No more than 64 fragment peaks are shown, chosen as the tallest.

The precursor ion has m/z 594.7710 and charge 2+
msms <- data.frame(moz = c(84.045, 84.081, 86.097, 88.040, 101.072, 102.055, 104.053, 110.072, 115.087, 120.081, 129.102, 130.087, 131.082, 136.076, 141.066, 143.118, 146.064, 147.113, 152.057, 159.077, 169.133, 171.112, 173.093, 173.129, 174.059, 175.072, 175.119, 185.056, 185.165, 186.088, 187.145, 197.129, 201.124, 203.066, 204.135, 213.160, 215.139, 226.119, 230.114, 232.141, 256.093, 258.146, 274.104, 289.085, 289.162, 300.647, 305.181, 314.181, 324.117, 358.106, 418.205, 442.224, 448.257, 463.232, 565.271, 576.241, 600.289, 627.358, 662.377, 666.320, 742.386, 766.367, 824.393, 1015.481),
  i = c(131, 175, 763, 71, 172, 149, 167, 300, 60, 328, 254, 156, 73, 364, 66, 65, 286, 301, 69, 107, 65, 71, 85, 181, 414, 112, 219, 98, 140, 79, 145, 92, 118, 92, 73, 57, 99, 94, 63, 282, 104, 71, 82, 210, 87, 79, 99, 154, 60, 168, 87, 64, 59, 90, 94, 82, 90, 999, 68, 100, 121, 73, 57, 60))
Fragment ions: 84.045 -> immonium Q-NH3, 86.097 -> immonium L/I, 88.040 -> immonium D, 101.072 -> immonium Q, 104.053 -> immonium M, 146.064 -> a1, 174.059 -> b1, 175.119 -> y1, 256.093 -> DSA-H2O internal, 274.104 -> DSA internal, 289.085 -> b2, 289.162 -> y2, 314.181 -> y5 2+, 358.106 -> b3-H2O, 627.358 -> y5, 742.386 -> y6, 1015.481 -> y9
Ranked matches:
1. (ac)-MDSADPQLNR [0.99]
Modifications: acetylation on the N-terminus | Formula: C47H77N15O19S | Monoisotopic mass: 1187.5241 Da | Error: +2.8 ppm | Intensity explained: 43% | Bonds covered: 6 of 9 | Protein: Mitochondrial import inner membrane translocase subunit Tim8 (ddp-1, Q9N408) | Organism: Caenorhabditis elegans | Neutral mass: 1187.527 Da | Order taken from the database: S3-A4, P6-L8

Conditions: The study covers Caenorhabditis elegans and Homo sapiens. Digestion was done with trypsin. Fragmentation was carried out by HCD, with Q Exactive HF as the instrument.